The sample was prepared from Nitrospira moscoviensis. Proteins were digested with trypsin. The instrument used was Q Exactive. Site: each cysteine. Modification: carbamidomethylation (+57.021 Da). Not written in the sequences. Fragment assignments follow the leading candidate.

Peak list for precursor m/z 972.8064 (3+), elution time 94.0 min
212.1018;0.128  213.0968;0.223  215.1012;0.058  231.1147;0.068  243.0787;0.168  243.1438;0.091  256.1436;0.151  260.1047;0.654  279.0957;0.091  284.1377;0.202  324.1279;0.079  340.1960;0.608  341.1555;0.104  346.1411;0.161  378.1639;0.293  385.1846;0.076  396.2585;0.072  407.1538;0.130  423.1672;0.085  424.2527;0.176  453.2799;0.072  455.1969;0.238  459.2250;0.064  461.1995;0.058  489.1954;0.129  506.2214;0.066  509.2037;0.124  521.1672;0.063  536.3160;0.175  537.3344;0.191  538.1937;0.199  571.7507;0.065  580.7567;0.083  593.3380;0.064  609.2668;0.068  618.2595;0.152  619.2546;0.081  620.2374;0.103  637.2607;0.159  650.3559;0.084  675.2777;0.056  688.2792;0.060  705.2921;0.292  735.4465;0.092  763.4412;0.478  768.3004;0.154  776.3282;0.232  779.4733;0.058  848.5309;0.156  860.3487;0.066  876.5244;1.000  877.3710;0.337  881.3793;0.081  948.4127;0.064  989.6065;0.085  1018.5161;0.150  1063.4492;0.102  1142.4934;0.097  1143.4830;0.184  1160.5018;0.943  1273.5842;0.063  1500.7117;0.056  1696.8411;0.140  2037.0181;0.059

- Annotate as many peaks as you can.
  212.10 → int(PGG)
213.10 → y2
215.10 → int(DV)
231.11 → int(VM)
243.08 → b2-NH3
243.14 → int(GGK)
256.14 → int(PW-CO)
260.10 → b2
279.10 → int(YD)
284.14 → int(PW)
324.13 → y3-NH3
340.20 → int(PGGK)
341.16 → y3
346.14 → int(DVM)
378.16 → int(YDV)
385.18 → int(PWT)
407.15 → int(QYD)
423.17 → b3
424.25 → int(PVGGL)
455.20 → y4
459.23 → int(DVMI)
506.22 → int(QYDV)
509.20 → int(YDVM)
521.17 → b4-NH3
536.32 → int(PGGKPV)
537.33 → int(PVGGLI)
538.19 → b4
571.75 → y10-H2O++
580.76 → y10++
609.27 → a5
618.26 → y5
619.25 → b5-H2O
620.24 → b5-NH3
637.26 → b5
705.29 → y6
768.30 → b6
776.33 → y7
860.35 → y8-NH3
877.37 → y8
881.38 → b7
1018.52 → y20++
1063.45 → y9
1142.49 → y10-H2O
1143.48 → y10-NH3
1160.50 → y10
1273.58 → y11
1500.71 → y14
1696.84 → y16

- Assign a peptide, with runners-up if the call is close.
  MQYDVMIPGGKPVGGLIPWTASYNQGH - 99%